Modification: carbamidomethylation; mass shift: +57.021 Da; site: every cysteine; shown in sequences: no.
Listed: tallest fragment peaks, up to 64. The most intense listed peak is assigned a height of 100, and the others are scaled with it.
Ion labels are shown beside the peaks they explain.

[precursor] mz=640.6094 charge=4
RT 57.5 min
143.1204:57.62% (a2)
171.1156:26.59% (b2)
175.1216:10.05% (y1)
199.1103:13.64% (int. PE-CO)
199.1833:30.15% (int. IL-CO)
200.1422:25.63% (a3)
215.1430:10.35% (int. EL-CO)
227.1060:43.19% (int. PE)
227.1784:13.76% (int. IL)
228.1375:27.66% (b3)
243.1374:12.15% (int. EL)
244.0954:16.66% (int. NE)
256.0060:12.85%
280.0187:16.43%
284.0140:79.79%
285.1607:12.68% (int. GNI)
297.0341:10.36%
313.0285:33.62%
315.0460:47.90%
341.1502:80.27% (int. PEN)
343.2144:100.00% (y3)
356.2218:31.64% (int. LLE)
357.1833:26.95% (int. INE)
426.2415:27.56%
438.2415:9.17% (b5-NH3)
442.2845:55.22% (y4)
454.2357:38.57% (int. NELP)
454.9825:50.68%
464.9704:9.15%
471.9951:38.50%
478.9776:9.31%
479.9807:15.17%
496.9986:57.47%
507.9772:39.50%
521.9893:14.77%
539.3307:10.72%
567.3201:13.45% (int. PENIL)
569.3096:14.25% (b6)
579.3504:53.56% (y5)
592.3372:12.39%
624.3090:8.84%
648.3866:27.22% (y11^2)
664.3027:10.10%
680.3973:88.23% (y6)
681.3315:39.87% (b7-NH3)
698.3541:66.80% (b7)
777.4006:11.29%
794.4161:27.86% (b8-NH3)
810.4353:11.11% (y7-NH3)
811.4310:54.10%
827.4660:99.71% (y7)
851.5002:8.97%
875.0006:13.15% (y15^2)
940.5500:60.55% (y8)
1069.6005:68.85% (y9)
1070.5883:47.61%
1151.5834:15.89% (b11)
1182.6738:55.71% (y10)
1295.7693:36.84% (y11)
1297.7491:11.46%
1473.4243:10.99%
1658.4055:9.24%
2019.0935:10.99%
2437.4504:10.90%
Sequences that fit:
#1 AVGNINELPENILLELFTHVPAR | firm, 99%
Mods: none | Chemical formula: C116H187N31O34 | Explained intensity: 66% | Protein's organism: Homo sapiens | Neutral mass: 2558.408 Da

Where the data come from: This sample is of Homo sapiens origin. The enzyme used for digestion was trypsin. Which fragmentation method? HCD.